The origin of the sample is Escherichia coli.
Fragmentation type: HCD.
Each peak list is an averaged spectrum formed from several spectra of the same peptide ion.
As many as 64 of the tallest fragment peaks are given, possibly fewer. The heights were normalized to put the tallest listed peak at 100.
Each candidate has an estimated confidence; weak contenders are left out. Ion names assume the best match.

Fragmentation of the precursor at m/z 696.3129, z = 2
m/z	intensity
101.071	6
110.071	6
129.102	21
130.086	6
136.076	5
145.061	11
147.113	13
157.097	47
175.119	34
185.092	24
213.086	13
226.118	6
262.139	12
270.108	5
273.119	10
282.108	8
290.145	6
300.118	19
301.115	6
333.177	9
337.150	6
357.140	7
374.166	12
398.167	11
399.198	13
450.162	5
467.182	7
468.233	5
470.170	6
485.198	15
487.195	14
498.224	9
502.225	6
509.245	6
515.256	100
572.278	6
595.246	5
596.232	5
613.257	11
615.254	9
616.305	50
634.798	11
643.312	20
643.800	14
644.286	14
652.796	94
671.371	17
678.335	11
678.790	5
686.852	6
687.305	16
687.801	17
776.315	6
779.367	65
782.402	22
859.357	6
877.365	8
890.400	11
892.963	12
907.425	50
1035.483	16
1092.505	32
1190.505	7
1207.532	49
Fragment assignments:
- 175.12: y1
- 290.15: y2
- 515.26: y4
- 616.31: y5
- 779.37: y6
- 907.43: y7
- 1035.48: y8
- 1092.51: y9
- 1207.53: y10
- 652.80: y11++
- 185.09: b2
- 300.12: b3
- 357.14: b4
- 485.20: b5
- 613.26: b6
- 776.32: b7
- 877.37: b8
- 273.12: y2-NH3
- 890.40: y7-NH3
- 509.25: y8-H2O++
- 1190.51: y10-NH3
- 644.29: y11-NH3++
- 282.11: b3-H2O
- 595.25: b6-H2O
- 596.23: b6-NH3
- 859.36: b8-H2O
- 157.10: a2
- 687.31: parent-H2O++
- 687.80: parent-NH3++
- 213.09: internal PN[Deamidated]
- 226.12: internal PQ
- 270.11: internal PN[Deamidated]G
- 301.12: internal N[Deamidated]GQ
- 398.17: internal PN[Deamidated]GQ
- 101.07: immonium Q
- 136.08: immonium Y
Putative IDs: {"SPN[Deamidated]GQQYTPQDR": "very high, 99%"}
Elemental formula: C57H86N18O23
Monoisotopic mass: 1390.6113 Da
Backbone bonds with an ion: 10 of 11
From protein: Pyruvate dehydrogenase E1 component (aceE, P0AFG8)
Taxon: Escherichia coli